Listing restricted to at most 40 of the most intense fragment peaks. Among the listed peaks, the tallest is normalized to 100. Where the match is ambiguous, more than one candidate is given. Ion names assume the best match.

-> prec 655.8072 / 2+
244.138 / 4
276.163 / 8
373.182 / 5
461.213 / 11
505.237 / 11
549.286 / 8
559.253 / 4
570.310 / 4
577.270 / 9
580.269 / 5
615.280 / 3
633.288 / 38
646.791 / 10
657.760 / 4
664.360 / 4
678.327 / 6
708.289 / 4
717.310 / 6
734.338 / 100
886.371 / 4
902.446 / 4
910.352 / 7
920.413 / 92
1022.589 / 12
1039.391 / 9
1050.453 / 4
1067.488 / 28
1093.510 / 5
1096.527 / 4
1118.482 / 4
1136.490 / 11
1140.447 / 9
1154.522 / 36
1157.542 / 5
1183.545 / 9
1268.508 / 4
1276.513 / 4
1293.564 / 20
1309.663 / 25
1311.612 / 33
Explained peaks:
276.163	y2 +TR
505.237	y4 +ND
633.288	y5 +Q
734.338	y6 +T
1067.488	y8 +FW
1154.522	y9 +S
577.270	b5
678.327	b6 +T
920.413	b8 +QN
1136.490	b10 +DT
615.280	y5-H2O
717.310	y6-NH3
1050.453	y8-NH3
373.182	b4-H2O
559.253	b5-H2O
1118.482	b10-H2O
646.791	precursor-H2O++
Matches:
* GVSFWTQNDTR, probability 99%
PTMs: none
Elemental formula: C57H83N17O19
Monoisotopic mass: 1309.6051 Da
Precursor mass error: -4.0 ppm
Explained intensity: 66%
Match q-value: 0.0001
Protein: Dolichyl-phosphate-mannose--protein mannosyltransferase (PDIGIT_LOCUS4581, A0A9W4XSU7)
Organism: Periconia digitata
Measured neutral mass: 1309.600 Da
Order not fixed by the main ion series: G1-V2, F4-W5

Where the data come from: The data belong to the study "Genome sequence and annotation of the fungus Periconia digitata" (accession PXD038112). In terms of species, the sample is from Periconia digitata. Experimental condition: strain: Y3 (CNCM I-4278); material: mycelium. Peptides were generated by digestion with trypsin. Data were collected on timsTOF Pro.